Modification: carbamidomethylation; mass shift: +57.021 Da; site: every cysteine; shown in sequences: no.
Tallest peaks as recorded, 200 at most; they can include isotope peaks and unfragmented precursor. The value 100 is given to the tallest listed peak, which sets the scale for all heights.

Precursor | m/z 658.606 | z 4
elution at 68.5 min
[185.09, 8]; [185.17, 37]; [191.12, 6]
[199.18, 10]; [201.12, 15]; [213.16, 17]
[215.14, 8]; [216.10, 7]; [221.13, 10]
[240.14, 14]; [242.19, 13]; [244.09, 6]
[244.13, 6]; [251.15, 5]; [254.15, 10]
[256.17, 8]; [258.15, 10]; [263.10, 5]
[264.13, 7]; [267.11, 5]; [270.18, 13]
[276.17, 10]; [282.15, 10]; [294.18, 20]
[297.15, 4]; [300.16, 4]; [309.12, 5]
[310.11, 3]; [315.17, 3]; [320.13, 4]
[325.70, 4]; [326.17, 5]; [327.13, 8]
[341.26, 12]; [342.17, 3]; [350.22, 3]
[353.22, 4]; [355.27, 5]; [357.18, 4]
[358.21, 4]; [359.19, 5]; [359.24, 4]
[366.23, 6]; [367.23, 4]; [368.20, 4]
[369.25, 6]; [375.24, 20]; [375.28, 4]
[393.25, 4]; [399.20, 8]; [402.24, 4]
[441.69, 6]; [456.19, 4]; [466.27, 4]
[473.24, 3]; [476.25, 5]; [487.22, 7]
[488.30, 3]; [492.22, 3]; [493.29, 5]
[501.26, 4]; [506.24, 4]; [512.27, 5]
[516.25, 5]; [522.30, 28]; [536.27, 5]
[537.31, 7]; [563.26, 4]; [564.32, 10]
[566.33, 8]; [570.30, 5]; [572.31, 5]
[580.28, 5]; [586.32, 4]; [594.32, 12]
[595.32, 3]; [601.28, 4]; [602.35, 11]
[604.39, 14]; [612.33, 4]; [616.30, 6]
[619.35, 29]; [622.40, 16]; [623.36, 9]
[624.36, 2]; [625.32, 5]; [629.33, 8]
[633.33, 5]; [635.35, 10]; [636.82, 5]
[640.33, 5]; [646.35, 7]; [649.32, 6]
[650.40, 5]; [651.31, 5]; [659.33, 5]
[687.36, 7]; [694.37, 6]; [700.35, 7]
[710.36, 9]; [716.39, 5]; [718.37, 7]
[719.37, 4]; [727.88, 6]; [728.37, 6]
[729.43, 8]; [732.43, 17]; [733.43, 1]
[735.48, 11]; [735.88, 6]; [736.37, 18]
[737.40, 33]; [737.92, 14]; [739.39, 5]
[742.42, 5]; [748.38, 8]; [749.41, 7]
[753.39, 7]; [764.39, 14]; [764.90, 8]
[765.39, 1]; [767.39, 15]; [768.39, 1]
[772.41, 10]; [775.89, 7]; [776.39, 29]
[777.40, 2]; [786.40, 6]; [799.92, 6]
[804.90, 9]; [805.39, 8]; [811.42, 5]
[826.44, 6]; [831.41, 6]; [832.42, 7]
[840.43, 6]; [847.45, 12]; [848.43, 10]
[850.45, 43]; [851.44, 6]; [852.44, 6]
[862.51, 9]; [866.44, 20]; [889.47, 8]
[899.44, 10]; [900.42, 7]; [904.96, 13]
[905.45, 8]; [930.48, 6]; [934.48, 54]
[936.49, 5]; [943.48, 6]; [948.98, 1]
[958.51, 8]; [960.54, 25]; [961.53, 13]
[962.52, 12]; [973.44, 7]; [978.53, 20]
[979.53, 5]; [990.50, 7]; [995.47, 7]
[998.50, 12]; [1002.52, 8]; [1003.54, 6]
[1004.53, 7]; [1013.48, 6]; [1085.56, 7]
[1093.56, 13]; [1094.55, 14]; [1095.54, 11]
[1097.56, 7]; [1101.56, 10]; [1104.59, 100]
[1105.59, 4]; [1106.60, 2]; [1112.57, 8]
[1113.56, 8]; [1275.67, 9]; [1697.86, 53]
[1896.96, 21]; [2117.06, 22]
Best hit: LKVPPSIAQFS[+27.9949]QTLDKNTAAQAFK
Certainty: likely
Not ruled out: LKVPPSIAQFSQT[+27.9949]LDKNTAAQAFK (unlikely)
Measured neutral mass: 2630.395 Da
Explained peaks (best match): 1697.86 (y15) | 850.45 (y8) | 960.54 (y9-H2O) | 1896.96 (y17) | 294.18 (y2) | 978.53 (y9) | 622.40 (b6) | 767.39 (y14-NH3(2+)) | 604.39 (b6-H2O) | 764.39 (y21(3+)) | 1093.56 (y10) | 242.19 (b2) | 961.53 (y9-NH3) | 594.32 (int(PPSIAQ)) | 341.26 (b3) | 735.48 (b7) | 635.35 (y6) | 564.32 (y5) | 282.15 (int(PPS)) | 718.37 (y13(2+)) | 264.13 (int(PPS-H2O)) | 775.89 (y14(2+)) | 1097.56 (y20(2+)) | 840.43 (y15-H2O(2+)) | 851.44 (y8 13C) | 244.13 (int(TAA)) | 493.29 (y4) | 979.53 (y9 13C) | 476.25 (y4-NH3) | 466.27 (int(PPSIA)) | 359.24 (b7-H2O(2+)) | 595.32 (int(PPSIAQ) 13C) | 948.98 (y17(2+))

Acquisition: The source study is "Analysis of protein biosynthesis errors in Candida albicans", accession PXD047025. The sample was taken from Candida albicans. Sample conditions: strain: T0; genotype: wild type; material: cells; medium: YPD; time: exponential phase (OD 1.0-1.5). The peptides result from digestion with trypsin. Analysis was carried out on Q Exactive.